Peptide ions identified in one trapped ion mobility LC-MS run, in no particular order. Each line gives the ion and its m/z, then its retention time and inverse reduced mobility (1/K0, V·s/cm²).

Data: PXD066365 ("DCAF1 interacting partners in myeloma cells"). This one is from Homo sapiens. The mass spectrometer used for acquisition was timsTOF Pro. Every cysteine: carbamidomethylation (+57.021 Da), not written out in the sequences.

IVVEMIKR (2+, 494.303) RT 48.9 min; 1/K0 = 0.844
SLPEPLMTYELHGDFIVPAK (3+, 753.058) RT 99.1 min; 1/K0 = 0.919
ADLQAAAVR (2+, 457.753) RT 38.5 min; 1/K0 = 0.805
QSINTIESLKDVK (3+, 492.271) RT 58.8 min; 1/K0 = 0.800
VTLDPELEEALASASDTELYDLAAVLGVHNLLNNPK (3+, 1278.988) RT 118.8 min; 1/K0 = 1.449
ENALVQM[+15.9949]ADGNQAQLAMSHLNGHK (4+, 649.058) RT 68.1 min; 1/K0 = 0.869
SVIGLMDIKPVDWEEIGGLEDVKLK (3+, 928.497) RT 107.8 min; 1/K0 = 1.173
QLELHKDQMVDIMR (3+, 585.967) RT 65.3 min; 1/K0 = 0.839
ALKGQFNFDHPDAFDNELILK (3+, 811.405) RT 91.5 min; 1/K0 = 0.953
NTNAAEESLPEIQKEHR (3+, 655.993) RT 45.0 min; 1/K0 = 0.864
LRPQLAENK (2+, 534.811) RT 33.0 min; 1/K0 = 0.849
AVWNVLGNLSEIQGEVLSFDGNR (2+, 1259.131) RT 115.4 min; 1/K0 = 1.310
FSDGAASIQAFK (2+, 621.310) RT 65.4 min; 1/K0 = 0.916
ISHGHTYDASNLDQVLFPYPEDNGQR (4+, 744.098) RT 86.1 min; 1/K0 = 0.913
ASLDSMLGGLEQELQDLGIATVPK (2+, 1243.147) RT 118.9 min; 1/K0 = 1.306
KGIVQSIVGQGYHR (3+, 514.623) RT 53.4 min; 1/K0 = 0.829
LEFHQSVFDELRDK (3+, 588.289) RT 74.9 min; 1/K0 = 0.855
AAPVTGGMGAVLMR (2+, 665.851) RT 73.6 min; 1/K0 = 0.949
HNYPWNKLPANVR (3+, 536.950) RT 57.4 min; 1/K0 = 0.837
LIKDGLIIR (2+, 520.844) RT 56.4 min; 1/K0 = 0.882
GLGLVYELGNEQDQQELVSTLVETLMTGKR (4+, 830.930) RT 116.9 min; 1/K0 = 1.021
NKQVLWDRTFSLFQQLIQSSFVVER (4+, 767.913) RT 116.0 min; 1/K0 = 0.982
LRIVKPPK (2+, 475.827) RT 32.6 min; 1/K0 = 0.860
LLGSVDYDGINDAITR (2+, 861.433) RT 87.3 min; 1/K0 = 1.078
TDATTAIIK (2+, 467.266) RT 42.9 min; 1/K0 = 0.803
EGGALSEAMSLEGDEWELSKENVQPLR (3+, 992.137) RT 100.2 min; 1/K0 = 1.018
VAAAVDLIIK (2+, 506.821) RT 77.1 min; 1/K0 = 0.832
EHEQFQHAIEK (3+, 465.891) RT 32.3 min; 1/K0 = 0.740
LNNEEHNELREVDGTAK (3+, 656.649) RT 39.6 min; 1/K0 = 0.877
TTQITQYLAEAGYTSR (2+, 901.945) RT 85.9 min; 1/K0 = 1.092
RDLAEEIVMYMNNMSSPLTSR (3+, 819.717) RT 111.2 min; 1/K0 = 0.937
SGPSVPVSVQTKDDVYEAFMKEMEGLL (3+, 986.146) RT 114.7 min; 1/K0 = 1.036
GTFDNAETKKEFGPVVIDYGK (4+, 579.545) RT 74.4 min; 1/K0 = 0.842
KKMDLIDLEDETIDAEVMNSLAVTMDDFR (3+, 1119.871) RT 116.8 min; 1/K0 = 1.125
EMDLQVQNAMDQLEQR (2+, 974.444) RT 91.5 min; 1/K0 = 1.137
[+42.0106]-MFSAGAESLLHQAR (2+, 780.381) RT 94.1 min; 1/K0 = 1.108
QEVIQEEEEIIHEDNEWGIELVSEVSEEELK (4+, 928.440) RT 115.5 min; 1/K0 = 1.114
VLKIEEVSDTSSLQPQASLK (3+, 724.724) RT 75.7 min; 1/K0 = 0.896
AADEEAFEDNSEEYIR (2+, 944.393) RT 70.9 min; 1/K0 = 1.108
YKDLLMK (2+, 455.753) RT 42.1 min; 1/K0 = 0.808
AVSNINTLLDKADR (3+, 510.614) RT 64.7 min; 1/K0 = 0.789
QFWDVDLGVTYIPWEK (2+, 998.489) RT 110.7 min; 1/K0 = 1.181
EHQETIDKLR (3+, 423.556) RT 37.1 min; 1/K0 = 0.751
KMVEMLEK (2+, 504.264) RT 40.0 min; 1/K0 = 0.842
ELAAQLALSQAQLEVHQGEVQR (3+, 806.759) RT 87.7 min; 1/K0 = 1.031
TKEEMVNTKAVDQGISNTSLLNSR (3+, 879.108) RT 86.3 min; 1/K0 = 0.970
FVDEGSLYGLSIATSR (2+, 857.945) RT 91.5 min; 1/K0 = 1.082
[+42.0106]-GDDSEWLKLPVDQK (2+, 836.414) RT 92.2 min; 1/K0 = 1.063
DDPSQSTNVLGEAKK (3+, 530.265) RT 43.3 min; 1/K0 = 0.804
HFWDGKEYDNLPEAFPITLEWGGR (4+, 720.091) RT 105.8 min; 1/K0 = 0.972
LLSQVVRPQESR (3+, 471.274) RT 44.3 min; 1/K0 = 0.791
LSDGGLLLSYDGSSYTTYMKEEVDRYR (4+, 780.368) RT 97.9 min; 1/K0 = 0.978